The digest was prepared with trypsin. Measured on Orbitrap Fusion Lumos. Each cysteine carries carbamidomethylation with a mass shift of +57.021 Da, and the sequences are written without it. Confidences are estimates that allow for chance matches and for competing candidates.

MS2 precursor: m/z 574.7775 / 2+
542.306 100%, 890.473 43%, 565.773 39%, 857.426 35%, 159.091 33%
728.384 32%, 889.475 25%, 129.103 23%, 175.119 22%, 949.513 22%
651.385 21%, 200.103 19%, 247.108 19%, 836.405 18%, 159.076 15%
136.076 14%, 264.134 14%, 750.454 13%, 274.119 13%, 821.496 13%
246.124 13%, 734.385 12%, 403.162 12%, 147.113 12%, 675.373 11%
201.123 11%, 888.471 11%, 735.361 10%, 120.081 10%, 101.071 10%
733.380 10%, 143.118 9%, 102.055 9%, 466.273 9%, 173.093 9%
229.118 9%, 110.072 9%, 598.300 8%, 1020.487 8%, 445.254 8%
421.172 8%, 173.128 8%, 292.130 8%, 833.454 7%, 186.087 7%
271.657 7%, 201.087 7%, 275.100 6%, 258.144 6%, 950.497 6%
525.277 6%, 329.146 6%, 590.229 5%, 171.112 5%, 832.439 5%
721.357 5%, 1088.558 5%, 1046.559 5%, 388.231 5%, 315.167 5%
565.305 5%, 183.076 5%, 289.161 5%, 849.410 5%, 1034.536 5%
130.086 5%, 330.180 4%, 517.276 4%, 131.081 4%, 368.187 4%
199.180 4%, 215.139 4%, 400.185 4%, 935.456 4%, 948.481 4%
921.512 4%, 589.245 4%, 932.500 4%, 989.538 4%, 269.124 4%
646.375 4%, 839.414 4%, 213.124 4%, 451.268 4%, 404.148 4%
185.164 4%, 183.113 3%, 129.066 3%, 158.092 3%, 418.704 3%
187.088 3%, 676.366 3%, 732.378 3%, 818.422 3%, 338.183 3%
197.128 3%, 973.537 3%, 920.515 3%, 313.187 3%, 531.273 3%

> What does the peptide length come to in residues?
9 residues long.

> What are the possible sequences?
* QYEWPGNVR (0.99)

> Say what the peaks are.
175.119: y1, 388.231: y3, 445.254: y4, 542.306: y5, 271.657: y5²⁺, 728.384: y6, 857.426: y7, 1020.487: y8, 292.130: b2, 421.172: b3, 158.092: y1-NH3, 525.277: y5-NH3, 839.414: y7-H2O, 274.119: b2-H2O, 275.100: b2-NH3, 403.162: b3-H2O, 404.148: b3-NH3, 589.245: b4-H2O, 590.229: b4-NH3, 101.071: a1, 264.134: a2, 565.773: precursor-H2O²⁺, 269.124: int. PGN, 102.055: imm. E, 136.076: imm. Y, 159.091: imm. W
Probably mixed in: TGVGVDEVLEK/2 at m/z 573.31, with 147.113: y1, 159.076: b2, 258.144: b3, 315.167: b4, 732.378: y6, 888.471: y8